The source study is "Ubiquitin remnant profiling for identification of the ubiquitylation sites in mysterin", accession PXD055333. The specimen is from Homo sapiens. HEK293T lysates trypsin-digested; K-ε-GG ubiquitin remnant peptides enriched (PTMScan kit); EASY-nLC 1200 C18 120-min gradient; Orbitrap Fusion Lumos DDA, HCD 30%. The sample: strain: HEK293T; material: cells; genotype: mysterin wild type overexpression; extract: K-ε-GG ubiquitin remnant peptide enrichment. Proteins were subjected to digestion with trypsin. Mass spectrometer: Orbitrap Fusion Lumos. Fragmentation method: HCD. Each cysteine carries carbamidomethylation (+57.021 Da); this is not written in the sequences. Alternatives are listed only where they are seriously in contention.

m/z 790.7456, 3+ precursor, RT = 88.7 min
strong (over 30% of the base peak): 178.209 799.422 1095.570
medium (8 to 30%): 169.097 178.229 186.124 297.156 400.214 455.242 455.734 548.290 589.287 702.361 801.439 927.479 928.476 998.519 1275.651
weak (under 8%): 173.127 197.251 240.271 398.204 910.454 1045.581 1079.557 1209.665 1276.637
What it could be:
1. ETGGVEK[+114.0429]LFSLPAQPLWNNR | 90%
Modified residues: a diglycine remnant of ubiquitin on K7 | Intensity explained: 71% | Bonds covered: 7 of 19 | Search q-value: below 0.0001 | Protein match: Double-strand-break repair protein rad21 homolog (RAD21, O60216) | Protein positions: 365-384 | Taxon: Homo sapiens | Residues whose order the peaks leave open: E1-L8, F9-L11, W17-R20
Labelled peaks: 799.422 -> y6, 1095.570 -> y9, 297.156 -> int(PAQ), 548.290 -> y9++, 998.519 -> y8, 928.476 -> b8, 927.479 -> y7, 1275.651 -> b11, 589.287 -> y4, 702.361 -> y5, 169.097 -> int(PA), 455.734 -> b8-H2O++, 400.214 -> y6++, 910.454 -> b8-H2O